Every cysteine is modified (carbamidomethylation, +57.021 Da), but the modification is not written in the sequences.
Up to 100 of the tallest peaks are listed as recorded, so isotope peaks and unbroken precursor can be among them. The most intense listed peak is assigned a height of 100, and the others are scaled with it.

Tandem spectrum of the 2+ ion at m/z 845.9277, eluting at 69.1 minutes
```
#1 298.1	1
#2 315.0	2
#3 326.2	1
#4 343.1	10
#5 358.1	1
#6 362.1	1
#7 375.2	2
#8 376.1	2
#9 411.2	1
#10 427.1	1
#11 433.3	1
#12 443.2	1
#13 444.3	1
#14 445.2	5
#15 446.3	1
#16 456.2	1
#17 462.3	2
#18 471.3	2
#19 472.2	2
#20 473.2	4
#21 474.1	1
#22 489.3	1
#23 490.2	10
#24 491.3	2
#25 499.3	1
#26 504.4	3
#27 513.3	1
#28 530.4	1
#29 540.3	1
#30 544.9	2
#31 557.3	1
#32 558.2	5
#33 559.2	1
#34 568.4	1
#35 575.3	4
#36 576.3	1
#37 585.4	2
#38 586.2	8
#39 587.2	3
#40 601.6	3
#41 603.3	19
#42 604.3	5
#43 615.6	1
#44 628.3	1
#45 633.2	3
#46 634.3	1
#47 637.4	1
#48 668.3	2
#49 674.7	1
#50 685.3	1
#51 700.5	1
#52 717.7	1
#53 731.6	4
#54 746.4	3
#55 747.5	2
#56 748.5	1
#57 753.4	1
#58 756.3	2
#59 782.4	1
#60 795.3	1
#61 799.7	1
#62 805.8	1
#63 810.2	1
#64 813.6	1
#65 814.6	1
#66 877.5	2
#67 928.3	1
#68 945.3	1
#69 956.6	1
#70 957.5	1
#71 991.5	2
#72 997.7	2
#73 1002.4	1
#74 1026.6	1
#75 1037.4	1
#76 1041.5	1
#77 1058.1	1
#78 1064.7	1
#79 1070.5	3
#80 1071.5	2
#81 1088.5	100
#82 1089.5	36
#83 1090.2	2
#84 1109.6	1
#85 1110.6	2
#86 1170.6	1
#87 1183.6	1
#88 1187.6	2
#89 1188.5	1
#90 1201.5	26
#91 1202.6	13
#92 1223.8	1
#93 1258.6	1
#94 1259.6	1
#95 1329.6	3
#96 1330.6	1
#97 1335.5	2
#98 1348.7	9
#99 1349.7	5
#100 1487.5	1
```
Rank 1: DNLFLPNMLEAAGTGK (prob. 99%)
Mods: none
Formula: C74H119N19O24S
Share of listed intensity explained: 74%
Backbone bonds with an ion: 9 of 15
From protein: NAD(P)-dependent steroid dehydrogenase protein (TCDM_09280, V5BEU6)
Organism: Trypanosoma cruzi
Identified fragments: b(3) at 343.1, b(4)-NH3 at 473.2, b(4)-NH3 isotope at 474.1, b(4) at 490.2, b(4) isotope at 491.3, y(6) at 504.4, y(11)²⁺ at 544.9, a(5) at 575.3, b(5)-NH3 at 586.2, b(5)-NH3 isotope at 587.2, b(5) at 603.3, b(5) isotope at 604.3, y(7) at 633.2, y(7) isotope at 634.3, y(14)²⁺ at 731.6, y(8) at 746.4, y(10) at 991.5, y(11)-H2O at 1070.5, y(11) at 1088.5, y(11) isotope at 1089.5, y(12) at 1201.5, y(12) isotope at 1202.6, b(12) at 1329.6, y(13) at 1348.7, y(13) isotope at 1349.7

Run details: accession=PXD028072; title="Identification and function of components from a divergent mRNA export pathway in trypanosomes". The sample analysed here came from Trypanosoma cruzi Dm28c. Experimental condition: strain: Dm28c; genotype: wild type. Proteolysis was carried out with trypsin. Recorded on LTQ Orbitrap XL ETD. Fragment masses are of low resolution, good to about 0.5 m/z.